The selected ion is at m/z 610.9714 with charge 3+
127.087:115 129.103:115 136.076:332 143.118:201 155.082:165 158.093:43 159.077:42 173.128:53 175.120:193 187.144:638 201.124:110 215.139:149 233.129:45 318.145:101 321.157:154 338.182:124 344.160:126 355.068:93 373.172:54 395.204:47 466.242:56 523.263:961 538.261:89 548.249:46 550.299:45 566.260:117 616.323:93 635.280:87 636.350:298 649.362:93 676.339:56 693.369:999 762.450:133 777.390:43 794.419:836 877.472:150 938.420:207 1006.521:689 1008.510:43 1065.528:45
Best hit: GPYTFSIGDVTGLGQYR, 99%
Mods: none
Elemental formula: C83H123N21O26
Calculated mass: 1829.8948 Da
Precursor mass error: -1.3 ppm
Explained intensity: 66%
Measured neutral mass: 1829.892 Da
Explained peaks:
175.120 → y1
338.182 → y2
466.242 → y3
523.263 → y4
636.350 → y5
693.369 → y6
794.419 → y7
1008.510 → y9
1065.528 → y10
155.082 → b2
318.145 → b3
566.260 → b5
938.420 → b9
158.093 → y1-17
321.157 → y2-17
676.339 → y6-17
777.390 → y7-17
548.249 → b5-18
635.280 → b6-18
127.087 → a2
159.077 → int TG
173.128 → int SI-28
201.124 → int SI
373.172 → int SIGD
136.076 → immonium Y

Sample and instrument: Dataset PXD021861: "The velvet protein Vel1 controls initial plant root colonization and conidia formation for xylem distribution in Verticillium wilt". The biological source of the sample is Verticillium dahliae JR2. Conditions of this sample: strain: JR2; material: mycelium; medium: potato dextrose medium; time: 72 h growth; extract: GFP-Trap affinity pull-down. Peptides were produced with trypsin as the protease. The peptides were measured on Q Exactive HF. Where isotope peaks gave a fragment's charge, it was converted to its singly charged m/z.